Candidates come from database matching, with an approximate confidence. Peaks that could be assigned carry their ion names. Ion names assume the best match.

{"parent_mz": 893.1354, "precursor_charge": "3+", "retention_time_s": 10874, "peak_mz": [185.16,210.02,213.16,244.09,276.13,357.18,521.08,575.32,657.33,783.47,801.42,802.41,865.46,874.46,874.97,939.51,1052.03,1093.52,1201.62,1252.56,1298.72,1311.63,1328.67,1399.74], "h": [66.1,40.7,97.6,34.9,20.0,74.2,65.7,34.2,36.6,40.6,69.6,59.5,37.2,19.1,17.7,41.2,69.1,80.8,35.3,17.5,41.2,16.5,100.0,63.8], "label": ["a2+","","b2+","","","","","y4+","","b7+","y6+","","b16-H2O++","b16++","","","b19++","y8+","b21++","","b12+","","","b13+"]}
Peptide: LVISDRVPAFAETGKYEPEWLEK [90%]
Chemical formula: C124H189N29O37
Bonds covered: 9 of 22
Organism: Pseudomonas putida
Order not shown by the fragments: L1-V2, I3-V7, P8-E12, G14-K15, P18-E19, W20-L21, E22-K23

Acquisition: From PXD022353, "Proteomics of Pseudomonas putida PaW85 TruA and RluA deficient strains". Taxonomy: Pseudomonas putida KT2440. Experimental condition: strain: PaW85 (KT2440 isogenic); material: whole cells; genotype: truA deletion; medium: M9 glucose + casamino acids; time: mid-log phase. Digest: trypsin. Source instrument: LTQ Orbitrap XL.